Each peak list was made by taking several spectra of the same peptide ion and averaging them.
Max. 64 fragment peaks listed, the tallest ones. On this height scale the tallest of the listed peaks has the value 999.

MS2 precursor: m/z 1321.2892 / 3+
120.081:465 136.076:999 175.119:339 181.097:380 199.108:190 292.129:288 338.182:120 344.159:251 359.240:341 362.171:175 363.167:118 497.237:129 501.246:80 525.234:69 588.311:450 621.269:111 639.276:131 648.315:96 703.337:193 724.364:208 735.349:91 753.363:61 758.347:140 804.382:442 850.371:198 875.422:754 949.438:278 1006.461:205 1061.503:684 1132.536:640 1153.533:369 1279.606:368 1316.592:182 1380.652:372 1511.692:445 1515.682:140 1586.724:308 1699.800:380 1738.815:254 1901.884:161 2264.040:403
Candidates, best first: {"LSHYFSDVGFYQAAIPTYYGGIMTFAWATDNDALR": "firm, 99%"}
Modified residues: none; Chemical formula: C185H257N43O53S; Theoretical neutral mass: 3960.8458 Da; Matched intensity: 96%; Backbone bonds with an ion: 25 of 34; Protein: Polyamine aminopropyltransferase (speE, P09158); Residues: 209-243; Protein's organism: Escherichia coli; Stretches of unproven order: L1-H3, Q12-A13, P16-Y18, G20-I22, N31-D32, A33-L34
Explained peaks:
120.081 → immonium F
136.076 → immonium Y
175.119 → y1
181.097 → internal PT-H2O
199.108 → internal PT
292.129 → internal YQ
338.182 → b3
344.159 → internal PTY-H2O
359.240 → y3
362.171 → internal PTY
363.167 → internal YQA
501.246 → b4
525.234 → internal PTYY
588.311 → y5
639.276 → internal PTYYGG
648.315 → b5
703.337 → y6
735.349 → b6
758.347 → b13++
804.382 → y7
850.371 → b7
875.422 → y8
949.438 → b8
1006.461 → b9
1061.503 → y9
1132.536 → y10
1153.533 → b10
1279.606 → y11
1316.592 → b11
1380.652 → y12
1511.692 → y13
1515.682 → b13
1586.724 → b14
1699.800 → b15
1738.815 → y16
1901.884 → y17
2264.040 → b20-NH3

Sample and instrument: The sample is from Escherichia coli. Fragmentation used: HCD.